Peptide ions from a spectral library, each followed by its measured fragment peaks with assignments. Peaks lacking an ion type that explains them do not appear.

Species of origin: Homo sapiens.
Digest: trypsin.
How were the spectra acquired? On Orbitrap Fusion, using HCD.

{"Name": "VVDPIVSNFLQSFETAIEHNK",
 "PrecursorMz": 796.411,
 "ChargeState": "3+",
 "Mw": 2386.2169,
 "m_z": [171.149, 1175.569, 812.427, 326.171, 199.144, 527.258, 941.467, 120.081, 183.149, 1304.637, 314.171, 398.212, 1303.634, 1088.535, 211.144, 1416.708, 349.152, 1286.610, 711.380, 640.340, 1037.547, 932.975, 773.381, 658.358, 425.238, 882.938, 261.156, 213.087, 932.467, 310.211],
 "h": [100, 66, 48, 41, 38, 36, 35, 34, 33, 31, 31, 31, 30, 27, 26, 26, 26, 25, 25, 23, 22, 22, 21, 19, 18, 18, 18, 17, 17, 17],
 "annotation": ["a2", "y10", "y7", "int(DPI)", "b2", "y4", "y8", "imm F", "int(PI-CO)", "y11 M+1", "b3", "y3", "y11", "y9", "int(PI)", "y12", "int(SNF)", "y11-NH3", "y6", "y5", "y18++", "y16++ M+1", "y13-H2O++", "int(PIVSNF)", "int(VDPI)", "y15++", "y2", "int(DP)", "y16++", "int(PIV)"]}
P(correct): 99%

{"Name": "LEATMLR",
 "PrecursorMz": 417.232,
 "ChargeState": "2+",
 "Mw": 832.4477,
 "m_z": [591.329, 215.139, 720.371, 175.119, 520.291, 243.134, 271.177, 402.217, 288.203, 419.244, 574.304, 158.092],
 "h": [100, 50, 43, 34, 19, 19, 14, 10, 9, 8, 8, 6],
 "annotation": ["y5", "a2", "y6", "y1", "y4", "b2", "y2-NH3", "y3-NH3", "y2", "y3", "y5-NH3", "y1-NH3"]}
P(correct): 99%

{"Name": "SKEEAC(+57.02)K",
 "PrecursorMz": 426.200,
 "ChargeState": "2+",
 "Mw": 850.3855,
 "m_z": [129.102, 636.267, 307.143, 378.180, 618.257, 507.225, 216.133, 147.112, 133.042, 489.210, 130.086, 312.119, 374.168, 545.258, 232.074, 345.178, 259.092, 330.127, 417.188, 198.123, 382.683, 327.163, 199.107],
 "h": [100, 51, 27, 26, 17, 14, 11, 10, 9, 8, 8, 6, 6, 6, 6, 4, 4, 4, 4, 3, 3, 3, 3],
 "annotation": ["y1-H2O", "y5", "y2", "y3", "y5-H2O", "y4", "b2", "y1", "imm C(cam)", "y4-H2O", "y1-NH3", "int(EEA-H2O)", "y6-NH3++", "b5", "int(AC(+57.02))", "b3", "int(EE)", "int(EEA)", "parent-H2O++", "b2-H2O", "y6++", "b3-H2O", "b2-NH3"]}
P(correct): 99%